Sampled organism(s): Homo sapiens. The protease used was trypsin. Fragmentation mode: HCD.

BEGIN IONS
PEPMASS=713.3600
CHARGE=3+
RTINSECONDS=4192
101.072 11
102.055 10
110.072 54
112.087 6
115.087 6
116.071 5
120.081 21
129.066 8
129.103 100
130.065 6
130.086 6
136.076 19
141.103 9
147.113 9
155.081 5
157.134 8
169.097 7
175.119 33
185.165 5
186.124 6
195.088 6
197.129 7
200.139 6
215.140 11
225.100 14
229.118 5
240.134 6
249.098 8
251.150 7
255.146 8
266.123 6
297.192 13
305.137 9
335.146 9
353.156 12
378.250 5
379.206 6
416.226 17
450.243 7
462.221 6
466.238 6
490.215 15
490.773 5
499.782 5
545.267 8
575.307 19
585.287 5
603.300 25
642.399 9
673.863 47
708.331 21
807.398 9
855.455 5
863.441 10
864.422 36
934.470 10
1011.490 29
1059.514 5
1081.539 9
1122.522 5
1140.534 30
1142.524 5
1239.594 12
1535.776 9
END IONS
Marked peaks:
- Q immonium, 101.07
- E immonium, 102.06
- H immonium, 110.07
- R-17 immonium, 112.09
- F immonium, 120.08
- Y immonium, 136.08
- internal PA-28, 141.10
- internal GP, 155.08
- internal PA, 169.10
- y1, 175.12
- internal AK, 200.14
- b2, 225.10
- internal VE, 229.12
- internal HL, 251.15
- y2-17, 255.15
- internal QH, 266.12
- internal PAK, 297.19
- b3-18, 335.15
- b3, 353.16
- internal QHL, 379.21
- y4, 416.23
- b8^2, 450.24
- a4, 462.22
- internal SQHL, 466.24
- b4, 490.22
- b9-18^2, 490.77
- b9^2, 499.78
- y5, 545.27
- a5, 575.31
- b5-18, 585.29
- b5, 603.30
- y6, 708.33
- y7, 807.40
- y8, 864.42
- y9, 1011.49
- y10-18, 1122.52
- y10, 1140.53
- y11, 1239.59
- y14, 1535.78
Putative peptide: HSQHLPAKVEFGVYESGPR, 0.90
PTMs: none | Formula: C96H144N28O28 | Theoretical neutral mass: 2137.0705 Da | Intensity explained: 63% | Bond coverage: 13 of 18